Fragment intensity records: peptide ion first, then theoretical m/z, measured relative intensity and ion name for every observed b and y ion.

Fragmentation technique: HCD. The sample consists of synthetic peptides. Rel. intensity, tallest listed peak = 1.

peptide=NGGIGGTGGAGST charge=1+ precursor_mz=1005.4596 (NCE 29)
pico m/z 891.417, int. 0.183 [y(12)]
pico m/z 886.401, int. 0.141 [b(12)]
pico m/z 834.395, int. 0.192 [y(11)]
pico m/z 799.369, int. 0.121 [b(11)]
pico m/z 777.374, int. 0.168 [y(10)]
pico m/z 742.348, int. 0.243 [b(10)]
pico m/z 671.311, int. 0.103 [b(9)]
pico m/z 664.290, int. 1.000 [y(9)]
pico m/z 614.289, int. 0.071 [b(8)]
pico m/z 607.268, int. 0.378 [y(8)]
pico m/z 557.268, int. 0.186 [b(7)]
pico m/z 550.247, int. 0.354 [y(7)]
pico m/z 456.220, int. 0.054 [b(6)]
pico m/z 449.199, int. 0.298 [y(6)]
pico m/z 399.199, int. 0.062 [b(5)]
pico m/z 392.178, int. 0.123 [y(5)]
pico m/z 342.177, int. 0.232 [b(4)]
pico m/z 335.156, int. 0.083 [y(4)]
pico m/z 264.119, int. 0.025 [y(3)]
pico m/z 229.093, int. 0.498 [b(3)]
pico m/z 207.098, int. 0.029 [y(2)]
pico m/z 172.072, int. 0.128 [b(2)]
pico m/z 120.066, int. 0.007 [y(1)]

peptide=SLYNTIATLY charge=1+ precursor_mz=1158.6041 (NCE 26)
pico m/z 977.530, int. 0.562 [b(9)]
pico m/z 864.446, int. 0.799 [b(8)]
pico m/z 763.398, int. 0.529 [b(7)]
pico m/z 692.361, int. 0.922 [b(6)]
pico m/z 580.334, int. 0.148 [y(5)]
pico m/z 579.277, int. 1.000 [b(5)]
pico m/z 478.230, int. 0.234 [b(4)]
pico m/z 467.250, int. 0.084 [y(4)]
pico m/z 364.187, int. 0.107 [b(3)]
pico m/z 295.165, int. 0.068 [y(2)]

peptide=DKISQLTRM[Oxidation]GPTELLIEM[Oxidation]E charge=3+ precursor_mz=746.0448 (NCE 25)
pico m/z 1045.037, int. 0.166 [b(18)²⁺]
pico m/z 971.519, int. 0.625 [b(17)²⁺]
pico m/z 906.998, int. 0.742 [b(16)²⁺]
pico m/z 850.456, int. 1.000 [b(15)²⁺]
pico m/z 793.914, int. 0.503 [b(14)²⁺]
pico m/z 737.372, int. 0.231 [b(13)²⁺]
pico m/z 672.851, int. 0.068 [b(12)²⁺]
pico m/z 650.307, int. 0.044 [y(5)]
pico m/z 573.800, int. 0.025 [b(10)²⁺]
pico m/z 572.304, int. 0.025 [b(5)]
pico m/z 537.222, int. 0.110 [y(4)]
pico m/z 424.138, int. 0.267 [y(3)]
pico m/z 357.213, int. 0.045 [b(3)]
pico m/z 295.096, int. 0.555 [y(2)]
pico m/z 244.129, int. 0.045 [b(2)]
pico m/z 148.060, int. 0.326 [y(1)]

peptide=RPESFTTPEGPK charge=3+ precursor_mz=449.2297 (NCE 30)
pico m/z 819.400, int. 0.025 [b(7)]
pico m/z 729.378, int. 0.182 [y(7)]
pico m/z 718.352, int. 0.116 [b(6)]
pico m/z 628.330, int. 0.333 [y(6)]
pico m/z 617.304, int. 0.381 [b(5)]
pico m/z 527.282, int. 1.000 [y(5)]
pico m/z 470.236, int. 0.520 [b(4)]
pico m/z 430.230, int. 0.097 [y(4)]
pico m/z 383.204, int. 0.198 [b(3)]
pico m/z 365.193, int. 0.065 [y(7)²⁺]
pico m/z 359.680, int. 0.076 [b(6)²⁺]
pico m/z 314.669, int. 0.040 [y(6)²⁺]
pico m/z 301.187, int. 0.311 [y(3)]
pico m/z 264.145, int. 0.212 [y(5)²⁺]
pico m/z 254.161, int. 0.126 [b(2)]
pico m/z 244.166, int. 0.136 [y(2)]
pico m/z 147.113, int. 0.255 [y(1)]

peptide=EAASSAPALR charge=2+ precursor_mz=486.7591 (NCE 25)
pico m/z 843.468, int. 0.019 [y(9)]
pico m/z 772.431, int. 0.379 [y(8)]
pico m/z 701.394, int. 0.484 [y(7)]
pico m/z 614.362, int. 0.594 [y(6)]
pico m/z 527.330, int. 0.419 [y(5)]
pico m/z 517.225, int. 0.018 [b(6)]
pico m/z 456.293, int. 1.000 [y(4)]
pico m/z 446.188, int. 0.013 [b(5)]
pico m/z 422.238, int. 0.010 [y(9)²⁺]
pico m/z 386.719, int. 0.031 [y(8)²⁺]
pico m/z 359.240, int. 0.026 [y(3)]
pico m/z 359.156, int. 0.035 [b(4)]
pico m/z 351.201, int. 0.081 [y(7)²⁺]
pico m/z 307.685, int. 0.008 [y(6)²⁺]
pico m/z 288.203, int. 0.015 [y(2)]
pico m/z 272.124, int. 0.089 [b(3)]
pico m/z 264.169, int. 0.021 [y(5)²⁺]
pico m/z 201.087, int. 0.226 [b(2)]
pico m/z 175.119, int. 0.038 [y(1)]

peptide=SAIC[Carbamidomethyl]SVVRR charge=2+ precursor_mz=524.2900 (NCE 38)
pico m/z 873.461, int. 0.360 [b(8)]
pico m/z 776.420, int. 0.429 [y(6)]
pico m/z 616.389, int. 0.281 [y(5)]
pico m/z 529.357, int. 0.071 [y(4)]
pico m/z 480.774, int. 0.156 [y(8)²⁺]
pico m/z 445.255, int. 0.474 [y(7)²⁺]
pico m/z 430.288, int. 0.073 [y(3)]
pico m/z 388.713, int. 0.334 [y(6)²⁺]
pico m/z 331.220, int. 0.044 [y(2)]
pico m/z 308.698, int. 0.049 [y(5)²⁺]
pico m/z 272.160, int. 0.159 [b(3)]
pico m/z 265.182, int. 0.041 [y(4)²⁺]
pico m/z 175.119, int. 1.000 [y(1)]
pico m/z 159.076, int. 0.427 [b(2)]

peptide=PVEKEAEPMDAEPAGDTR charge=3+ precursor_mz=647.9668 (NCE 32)
pico m/z 1326.588, int. 0.049 [b(12)]
pico m/z 1197.546, int. 0.047 [b(11)]
pico m/z 1159.505, int. 0.060 [y(11)]
pico m/z 1126.509, int. 0.042 [b(10)]
pico m/z 1062.452, int. 0.025 [y(10)]
pico m/z 1011.482, int. 0.049 [b(9)]
pico m/z 931.412, int. 0.155 [y(9)]
pico m/z 816.385, int. 0.125 [y(8)]
pico m/z 783.388, int. 0.229 [b(7)]
pico m/z 745.348, int. 0.096 [y(7)]
pico m/z 654.346, int. 0.054 [b(6)]
pico m/z 616.305, int. 1.000 [y(6)]
pico m/z 599.276, int. 0.127 [b(11)²⁺]
pico m/z 583.309, int. 0.040 [b(5)]
pico m/z 580.256, int. 0.023 [y(11)²⁺]
pico m/z 563.758, int. 0.203 [b(10)²⁺]
pico m/z 519.252, int. 0.132 [y(5)]
pico m/z 506.244, int. 0.042 [b(9)²⁺]
pico m/z 454.266, int. 0.022 [b(4)]
pico m/z 448.215, int. 0.086 [y(4)]
pico m/z 440.724, int. 0.128 [b(8)²⁺]
pico m/z 326.171, int. 0.051 [b(3)]
pico m/z 308.656, int. 0.295 [y(6)²⁺]
pico m/z 276.167, int. 0.383 [y(2)]
pico m/z 197.128, int. 0.064 [b(2)]
pico m/z 175.119, int. 0.019 [y(1)]

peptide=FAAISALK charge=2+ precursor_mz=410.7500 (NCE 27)
pico m/z 673.424, int. 0.549 [y(7)]
pico m/z 602.387, int. 1.000 [y(6)]
pico m/z 531.350, int. 0.189 [y(5)]
pico m/z 418.266, int. 0.198 [y(4)]
pico m/z 331.234, int. 0.035 [y(3)]
pico m/z 290.150, int. 0.102 [b(3)]
pico m/z 260.197, int. 0.073 [y(2)]
pico m/z 219.113, int. 0.399 [b(2)]
pico m/z 147.113, int. 0.078 [y(1)]

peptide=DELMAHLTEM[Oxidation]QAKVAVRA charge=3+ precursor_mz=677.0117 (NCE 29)
pico m/z 911.429, int. 0.097 [b(8)]
pico m/z 892.979, int. 0.154 [y(16)²⁺]
pico m/z 836.437, int. 0.377 [y(15)²⁺]
pico m/z 810.381, int. 0.143 [b(7)]
pico m/z 770.917, int. 0.792 [y(14)²⁺]
pico m/z 735.398, int. 0.829 [y(13)²⁺]
pico m/z 714.462, int. 0.188 [y(7)]
pico m/z 697.297, int. 0.198 [b(6)]
pico m/z 666.869, int. 0.489 [y(12)²⁺]
pico m/z 643.425, int. 0.299 [y(6)]
pico m/z 610.327, int. 0.389 [y(11)²⁺]
pico m/z 559.803, int. 0.097 [y(10)²⁺]
pico m/z 515.330, int. 0.466 [y(5)]
pico m/z 495.282, int. 0.162 [y(9)²⁺]
pico m/z 489.201, int. 0.217 [b(4)]
pico m/z 416.262, int. 0.275 [y(4)]
pico m/z 358.161, int. 0.832 [b(3)]
pico m/z 245.077, int. 1.000 [b(2)]

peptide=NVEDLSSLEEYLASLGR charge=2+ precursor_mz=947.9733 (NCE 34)
pico m/z 1324.674, int. 0.804 [y(12)]
pico m/z 1237.642, int. 0.798 [y(11)]
pico m/z 1150.610, int. 0.425 [y(10)]
pico m/z 1037.526, int. 0.462 [y(9)]
pico m/z 908.484, int. 0.426 [y(8)]
pico m/z 779.441, int. 0.309 [y(7)]
pico m/z 616.378, int. 0.225 [y(6)]
pico m/z 503.294, int. 0.532 [y(5)]
pico m/z 458.188, int. 0.291 [b(4)]
pico m/z 432.257, int. 0.403 [y(4)]
pico m/z 343.161, int. 0.258 [b(3)]
pico m/z 232.140, int. 0.268 [y(2)]
pico m/z 214.119, int. 0.440 [b(2)]
pico m/z 175.119, int. 1.000 [y(1)]

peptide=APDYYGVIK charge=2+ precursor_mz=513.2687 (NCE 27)
pico m/z 954.493, int. 0.033 [y(8)]
pico m/z 879.425, int. 0.011 [b(8)]
pico m/z 857.440, int. 0.175 [y(7)]
pico m/z 766.341, int. 0.013 [b(7)]
pico m/z 742.413, int. 0.062 [y(6)]
pico m/z 579.350, int. 0.052 [y(5)]
pico m/z 477.750, int. 1.000 [y(8)²⁺]
pico m/z 447.187, int. 0.012 [b(4)]
pico m/z 429.224, int. 0.008 [y(7)²⁺]
pico m/z 416.287, int. 0.025 [y(4)]
pico m/z 284.124, int. 0.048 [b(3)]
pico m/z 260.197, int. 0.034 [y(2)]
pico m/z 169.097, int. 0.092 [b(2)]
pico m/z 147.113, int. 0.080 [y(1)]

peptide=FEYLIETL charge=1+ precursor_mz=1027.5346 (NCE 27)
pico m/z 896.440, int. 0.136 [b(7)]
pico m/z 795.392, int. 0.247 [b(6)]
pico m/z 751.424, int. 0.055 [y(6)]
pico m/z 666.350, int. 0.407 [b(5)]
pico m/z 588.360, int. 0.033 [y(5)]
pico m/z 553.266, int. 1.000 [b(4)]
pico m/z 475.276, int. 0.082 [y(4)]
pico m/z 440.182, int. 0.979 [b(3)]
pico m/z 362.192, int. 0.046 [y(3)]
pico m/z 277.118, int. 0.288 [b(2)]
pico m/z 233.150, int. 0.080 [y(2)]
pico m/z 132.102, int. 0.024 [y(1)]

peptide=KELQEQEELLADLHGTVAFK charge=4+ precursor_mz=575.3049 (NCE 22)
pico m/z 1171.647, int. 0.003 [y(11)]
pico m/z 1127.558, int. 0.047 [b(9)]
pico m/z 1076.550, int. 0.004 [b(19)²⁺]
pico m/z 1058.563, int. 0.023 [y(10)]
pico m/z 1014.474, int. 0.129 [b(8)]
pico m/z 987.526, int. 0.010 [y(9)]
pico m/z 900.462, int. 0.012 [y(16)²⁺]
pico m/z 885.431, int. 0.101 [b(7)]
pico m/z 872.499, int. 0.010 [y(8)]
pico m/z 835.941, int. 0.028 [y(15)²⁺]
pico m/z 771.912, int. 0.362 [y(14)²⁺]
pico m/z 759.415, int. 0.035 [y(7)]
pico m/z 756.389, int. 0.129 [b(6)]
pico m/z 713.857, int. 0.007 [b(12)²⁺]
pico m/z 707.390, int. 0.521 [y(13)²⁺]
pico m/z 681.025, int. 0.017 [y(18)³⁺]
pico m/z 656.343, int. 0.009 [b(11)²⁺]
pico m/z 642.869, int. 0.752 [y(12)²⁺]
pico m/z 628.330, int. 0.177 [b(5)]
pico m/z 622.356, int. 0.043 [y(6)]
pico m/z 620.825, int. 0.032 [b(10)²⁺]
pico m/z 612.311, int. 0.025 [b(16)³⁺]
pico m/z 600.644, int. 0.024 [y(16)³⁺]
pico m/z 586.327, int. 1.000 [y(11)²⁺]
pico m/z 564.283, int. 0.106 [b(9)²⁺]
pico m/z 557.630, int. 0.046 [y(15)³⁺]
pico m/z 529.785, int. 0.622 [y(10)²⁺]
pico m/z 514.944, int. 0.023 [y(14)³⁺]
pico m/z 507.741, int. 0.180 [b(8)²⁺]
pico m/z 499.287, int. 0.140 [b(4)]
pico m/z 494.267, int. 0.119 [y(9)²⁺]
pico m/z 471.929, int. 0.018 [y(13)³⁺]
pico m/z 443.219, int. 0.150 [b(7)²⁺]
pico m/z 436.753, int. 0.099 [y(8)²⁺]
pico m/z 428.915, int. 0.082 [y(12)³⁺]
pico m/z 391.221, int. 0.062 [y(11)³⁺]
pico m/z 380.211, int. 0.016 [y(7)²⁺]
pico m/z 378.698, int. 0.100 [b(6)²⁺]
pico m/z 371.229, int. 0.115 [b(3)]
pico m/z 365.218, int. 0.011 [y(3)]
pico m/z 314.669, int. 0.050 [b(5)²⁺]
pico m/z 294.181, int. 0.013 [y(2)]
pico m/z 258.145, int. 0.020 [b(2)]
pico m/z 250.147, int. 0.016 [b(4)²⁺]
pico m/z 147.113, int. 0.017 [y(1)]